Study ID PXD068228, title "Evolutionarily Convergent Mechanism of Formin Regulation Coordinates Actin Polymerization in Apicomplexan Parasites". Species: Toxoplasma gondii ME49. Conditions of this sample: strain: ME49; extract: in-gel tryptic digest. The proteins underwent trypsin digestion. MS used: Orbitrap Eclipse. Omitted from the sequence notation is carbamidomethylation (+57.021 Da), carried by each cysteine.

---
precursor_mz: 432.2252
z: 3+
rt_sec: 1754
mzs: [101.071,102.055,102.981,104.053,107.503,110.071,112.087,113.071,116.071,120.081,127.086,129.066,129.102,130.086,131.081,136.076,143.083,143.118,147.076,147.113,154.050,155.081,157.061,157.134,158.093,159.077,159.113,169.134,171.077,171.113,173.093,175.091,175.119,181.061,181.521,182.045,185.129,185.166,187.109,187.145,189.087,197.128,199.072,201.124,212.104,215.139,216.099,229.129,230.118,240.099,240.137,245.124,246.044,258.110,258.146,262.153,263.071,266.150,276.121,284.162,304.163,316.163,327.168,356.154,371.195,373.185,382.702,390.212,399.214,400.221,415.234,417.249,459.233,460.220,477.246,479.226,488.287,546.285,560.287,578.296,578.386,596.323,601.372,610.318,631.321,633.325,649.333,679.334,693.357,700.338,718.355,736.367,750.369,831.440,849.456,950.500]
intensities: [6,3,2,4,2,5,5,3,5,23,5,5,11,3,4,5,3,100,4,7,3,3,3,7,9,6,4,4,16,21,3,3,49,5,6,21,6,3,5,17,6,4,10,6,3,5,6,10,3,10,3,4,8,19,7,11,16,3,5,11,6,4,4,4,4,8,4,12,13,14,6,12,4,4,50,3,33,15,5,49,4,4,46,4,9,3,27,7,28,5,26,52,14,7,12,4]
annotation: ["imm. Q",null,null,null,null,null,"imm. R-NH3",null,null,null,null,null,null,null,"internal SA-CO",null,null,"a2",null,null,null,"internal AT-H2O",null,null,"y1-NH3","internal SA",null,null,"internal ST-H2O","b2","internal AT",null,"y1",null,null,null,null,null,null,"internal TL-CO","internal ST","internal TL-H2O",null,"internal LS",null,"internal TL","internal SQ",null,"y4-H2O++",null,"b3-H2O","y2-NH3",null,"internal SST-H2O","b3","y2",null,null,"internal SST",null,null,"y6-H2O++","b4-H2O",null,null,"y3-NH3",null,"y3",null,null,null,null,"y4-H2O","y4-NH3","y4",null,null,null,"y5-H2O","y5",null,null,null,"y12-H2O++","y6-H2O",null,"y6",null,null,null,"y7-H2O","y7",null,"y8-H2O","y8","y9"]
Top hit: GLSSTLSATSQSR
Probability: 99%
Modifications: none | Elemental formula: C51H91N17O22 | Calculated monoisotopic mass: 1293.6525 Da | Mass error: +1.0 ppm | Share of listed intensity explained: 57% | Bonds covered: 11 of 12 | Protein match: Uncharacterized protein (TGME49_255160, S8F0C2) | Organism: Toxoplasma gondii | Precursor neutral mass: 1293.654 Da